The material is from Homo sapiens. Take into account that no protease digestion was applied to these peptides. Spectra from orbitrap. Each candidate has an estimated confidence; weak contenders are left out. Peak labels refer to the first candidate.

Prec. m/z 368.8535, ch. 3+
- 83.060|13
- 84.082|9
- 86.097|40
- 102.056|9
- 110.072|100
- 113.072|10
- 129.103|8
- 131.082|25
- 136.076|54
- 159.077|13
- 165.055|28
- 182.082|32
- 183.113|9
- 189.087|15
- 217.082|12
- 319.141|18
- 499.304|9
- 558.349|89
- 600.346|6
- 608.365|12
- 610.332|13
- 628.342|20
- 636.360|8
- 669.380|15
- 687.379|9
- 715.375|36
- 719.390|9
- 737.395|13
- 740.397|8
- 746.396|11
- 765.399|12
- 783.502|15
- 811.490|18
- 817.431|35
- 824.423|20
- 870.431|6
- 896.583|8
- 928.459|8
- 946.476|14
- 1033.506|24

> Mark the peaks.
{"y1": 182.082, "y2": 319.141, "y6": 746.396, "y7": 817.431, "y8": 946.476, "y9": 1033.506, "b2": 159.077, "b7": 715.375, "y8-18": 928.459, "a2": 131.082, "a7": 687.379, "SE-28 internal": 189.087, "SE internal": 217.082, "immonium L/I": 86.097, "immonium E": 102.056, "immonium H": 110.072, "immonium Y": 136.076}

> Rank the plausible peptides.
#1 ASEASRLAHY | near certain

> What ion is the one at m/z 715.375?
m/z 715.375 represents b7, namely the first 7 residues (ASEASRL), charge 1+.